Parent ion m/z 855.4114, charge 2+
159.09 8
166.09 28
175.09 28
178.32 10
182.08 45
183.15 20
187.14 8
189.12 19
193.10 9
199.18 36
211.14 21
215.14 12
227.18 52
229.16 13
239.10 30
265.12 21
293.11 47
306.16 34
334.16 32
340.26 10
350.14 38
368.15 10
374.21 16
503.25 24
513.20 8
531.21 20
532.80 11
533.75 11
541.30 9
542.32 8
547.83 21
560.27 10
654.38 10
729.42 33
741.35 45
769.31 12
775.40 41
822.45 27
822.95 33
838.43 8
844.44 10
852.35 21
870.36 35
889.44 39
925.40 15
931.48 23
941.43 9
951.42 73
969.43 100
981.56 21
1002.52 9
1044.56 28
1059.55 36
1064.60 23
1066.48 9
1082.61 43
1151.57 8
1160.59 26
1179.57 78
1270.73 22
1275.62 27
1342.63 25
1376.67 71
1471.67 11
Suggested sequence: FWTDTGINPRIESSS
Confidence: 99%
Formula: C75H112N20O26
Calculated mass: 1708.8057 Da
Error: +1.5 ppm
Protein: Pro-epidermal growth factor (EGF, P01133)
Taxon: Homo sapiens
Neutral mass: 1708.808 Da
Labelled peaks:
y13	1376.67
y7	775.40
y8	889.44
y10	1059.55
a2	306.16
b2	334.16
y12	1275.62
y11	1160.59
y9	1002.52
W immonium	159.09

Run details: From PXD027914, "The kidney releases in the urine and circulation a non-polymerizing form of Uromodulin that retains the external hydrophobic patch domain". The sample was prepared from Homo sapiens. Conditions of this sample: method: Orbitrap Fusion Lumos, chymotrypsin digest, EThcD. Protease for the digest: chymotrypsin. Ions fragmented via HCD.